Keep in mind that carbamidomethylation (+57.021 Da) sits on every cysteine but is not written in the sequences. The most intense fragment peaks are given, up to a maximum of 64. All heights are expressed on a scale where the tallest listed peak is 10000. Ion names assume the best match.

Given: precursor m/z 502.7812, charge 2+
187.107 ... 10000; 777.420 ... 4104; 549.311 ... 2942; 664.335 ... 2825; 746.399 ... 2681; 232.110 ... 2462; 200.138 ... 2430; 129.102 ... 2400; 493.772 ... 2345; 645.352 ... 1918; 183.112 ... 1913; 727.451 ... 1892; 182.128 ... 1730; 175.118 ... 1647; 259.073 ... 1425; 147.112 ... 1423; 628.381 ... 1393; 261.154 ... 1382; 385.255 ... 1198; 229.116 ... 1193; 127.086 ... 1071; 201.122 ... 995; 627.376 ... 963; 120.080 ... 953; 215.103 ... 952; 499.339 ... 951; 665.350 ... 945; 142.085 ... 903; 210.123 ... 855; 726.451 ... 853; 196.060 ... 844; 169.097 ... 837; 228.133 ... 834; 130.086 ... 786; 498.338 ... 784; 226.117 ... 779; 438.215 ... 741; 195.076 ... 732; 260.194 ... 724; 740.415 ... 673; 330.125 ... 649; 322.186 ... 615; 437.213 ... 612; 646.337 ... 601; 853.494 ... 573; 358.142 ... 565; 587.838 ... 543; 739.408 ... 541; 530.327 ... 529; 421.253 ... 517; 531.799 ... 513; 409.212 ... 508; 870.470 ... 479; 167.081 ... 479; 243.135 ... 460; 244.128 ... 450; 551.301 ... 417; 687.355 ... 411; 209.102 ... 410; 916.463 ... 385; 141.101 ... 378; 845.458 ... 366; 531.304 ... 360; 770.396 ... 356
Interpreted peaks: [(175.118, "y1"), (322.186, "y2"), (421.253, "y3"), (549.311, "y5"), (664.335, "y6"), (777.420, "y7"), (228.133, "b2"), (210.123, "b2-H2O"), (200.138, "a2"), (493.772, "prec-H2O++"), (120.080, "immonium F")]
Shortlist:
- QVLDGAVFR 99%
PTMs: none; Molecular formula: C45H73N13O13; Mass error: +2.8 ppm; Source protein: Piwi-like protein ergo-1 (ergo-1, O61931); Taxon: Caenorhabditis elegans; Stretches of unproven order: Q1-V2, G5-A6

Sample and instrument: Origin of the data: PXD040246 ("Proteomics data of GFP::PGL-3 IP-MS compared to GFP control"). The sample material stems from Caenorhabditis elegans. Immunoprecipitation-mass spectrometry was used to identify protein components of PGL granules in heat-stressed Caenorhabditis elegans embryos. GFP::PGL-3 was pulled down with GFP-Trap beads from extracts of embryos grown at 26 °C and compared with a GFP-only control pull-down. Conditions of this sample: material: embryos; treatment: heat stress (26 °C); extract: GFP-Trap immunoprecipitation. Peptides were generated by digestion with trypsin. The instrument was Orbitrap Exploris 480, and the fragmentation method was HCD.